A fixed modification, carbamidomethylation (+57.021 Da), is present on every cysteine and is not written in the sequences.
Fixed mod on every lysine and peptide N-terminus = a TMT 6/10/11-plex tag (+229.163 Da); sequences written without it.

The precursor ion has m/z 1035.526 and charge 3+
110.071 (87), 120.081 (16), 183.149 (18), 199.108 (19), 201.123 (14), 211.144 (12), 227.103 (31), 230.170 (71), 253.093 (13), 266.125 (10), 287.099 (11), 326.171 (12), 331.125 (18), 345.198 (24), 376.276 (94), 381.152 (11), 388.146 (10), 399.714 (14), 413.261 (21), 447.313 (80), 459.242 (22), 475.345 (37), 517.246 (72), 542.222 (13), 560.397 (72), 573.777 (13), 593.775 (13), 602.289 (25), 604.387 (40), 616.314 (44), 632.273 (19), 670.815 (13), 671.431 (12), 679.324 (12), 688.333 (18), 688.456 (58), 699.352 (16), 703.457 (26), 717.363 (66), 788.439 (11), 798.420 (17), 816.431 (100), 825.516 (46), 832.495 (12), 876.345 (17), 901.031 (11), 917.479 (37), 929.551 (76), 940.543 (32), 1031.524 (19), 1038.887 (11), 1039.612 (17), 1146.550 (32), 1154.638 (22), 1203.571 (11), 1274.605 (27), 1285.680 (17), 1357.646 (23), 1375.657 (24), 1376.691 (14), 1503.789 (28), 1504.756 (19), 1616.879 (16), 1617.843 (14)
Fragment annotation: {"376.276": "y1 +K", "447.313": "y2 +A", "560.397": "y3 +I", "688.456": "y4 +Q", "825.516": "y5 +H", "413.261": "y5++", "940.543": "y6 +D", "1039.612": "y7 +V", "1154.638": "y8 +D", "1285.680": "y9 +M", "345.198": "b1 +D", "517.246": "b3 +GD", "616.314": "b4 +V", "717.363": "b5 +T", "816.431": "b6 +V", "917.479": "b7 +T", "1031.524": "b8 +N", "1146.550": "b9 +D", "1203.571": "b10 +G", "1274.605": "b11 +A", "1375.657": "b12 +T", "671.431": "y4-NH3", "699.352": "b5-H2O", "798.420": "b6-H2O", "1357.646": "b12-H2O", "788.439": "a6", "201.123": "int. VT", "253.093": "int. DH", "266.125": "int. HQ", "287.099": "int. NDG", "331.125": "int. TND", "381.152": "int. DHQ", "388.146": "int. TNDG", "110.071": "H immonium", "230.170": "tag ion"}
Rank 1: DGDVTVTNDGATILSMMDVDHQIAK
Chance of being right: 0.99
Cleavages seen: 20 of 24; Observed mass: 3103.556 Da; Order not shown by the fragments: G2-D3, I13-M16

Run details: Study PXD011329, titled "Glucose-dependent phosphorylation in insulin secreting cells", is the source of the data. The sample comes from Rattus norvegicus. Conditions of this sample: strain: INS-1E; material: cell lysate; medium: Krebs-Ringer bicarbonate HEPES buffer; extract: TiO2 phosphopeptide-enriched; multiplexed conditions: high glucose 16.7 mM and low glucose 2.5 mM at 5, 30 and 60 min. Protease for the digest: trypsin. The data come from LTQ Orbitrap Elite.